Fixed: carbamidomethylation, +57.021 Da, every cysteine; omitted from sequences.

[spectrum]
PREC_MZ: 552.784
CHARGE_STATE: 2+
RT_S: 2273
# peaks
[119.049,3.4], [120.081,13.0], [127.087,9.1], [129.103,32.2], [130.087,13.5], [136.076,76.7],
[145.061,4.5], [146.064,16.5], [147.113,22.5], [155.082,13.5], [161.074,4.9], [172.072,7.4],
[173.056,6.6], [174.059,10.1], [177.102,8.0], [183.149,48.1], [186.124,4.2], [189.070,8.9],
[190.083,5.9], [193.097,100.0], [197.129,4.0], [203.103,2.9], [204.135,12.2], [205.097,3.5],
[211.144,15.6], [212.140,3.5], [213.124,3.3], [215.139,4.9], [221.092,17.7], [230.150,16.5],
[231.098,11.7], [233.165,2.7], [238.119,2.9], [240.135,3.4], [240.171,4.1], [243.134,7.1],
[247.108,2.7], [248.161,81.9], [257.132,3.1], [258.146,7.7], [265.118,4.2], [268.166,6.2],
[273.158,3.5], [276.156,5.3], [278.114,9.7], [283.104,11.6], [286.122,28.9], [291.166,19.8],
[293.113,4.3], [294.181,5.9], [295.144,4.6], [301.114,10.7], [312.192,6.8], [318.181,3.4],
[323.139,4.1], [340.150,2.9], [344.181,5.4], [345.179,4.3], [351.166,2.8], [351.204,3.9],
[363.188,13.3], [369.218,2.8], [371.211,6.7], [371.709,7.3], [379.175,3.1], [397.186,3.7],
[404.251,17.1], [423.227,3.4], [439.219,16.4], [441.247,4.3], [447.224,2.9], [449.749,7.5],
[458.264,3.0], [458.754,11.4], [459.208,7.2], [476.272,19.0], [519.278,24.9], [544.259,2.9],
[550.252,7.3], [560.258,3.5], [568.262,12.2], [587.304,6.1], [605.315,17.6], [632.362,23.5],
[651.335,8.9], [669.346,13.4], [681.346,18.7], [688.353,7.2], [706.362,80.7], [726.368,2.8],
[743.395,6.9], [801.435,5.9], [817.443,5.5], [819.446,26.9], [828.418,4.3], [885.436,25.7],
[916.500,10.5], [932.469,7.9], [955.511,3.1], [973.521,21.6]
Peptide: MGPLTELDTK
Chance of being right: 99%
Elemental formula: C47H81N11O17S
Calculated mass: 1103.5533 Da
Protein's organism: Homo sapiens
Observed mass: 1103.553 Da
Peaks accounted for: 147.113 = y1; 248.161 = y2; 363.188 = y3; 476.272 = y4; 605.315 = y5; 706.362 = y6; 819.446 = y7; 916.500 = y8; 458.754 = y8(2+); 973.521 = y9; 189.070 = b2; 286.122 = b3; 129.103 = y1-H2O; 130.087 = y1-NH3; 230.150 = y2-H2O; 345.179 = y3-H2O; 458.264 = y4-H2O; 587.304 = y5-H2O; 688.353 = y6-H2O; 801.435 = y7-H2O; 449.749 = y8-H2O(2+); 955.511 = y9-H2O; 161.074 = a2; 268.166 = internal GPL; 294.181 = internal PLT-H2O; 312.192 = internal PLT; 344.181 = internal LTE; 459.208 = internal TELD; 669.346 = internal PLTELD

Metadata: The sample was sourced from Homo sapiens. Precursor fragmentation: HCD.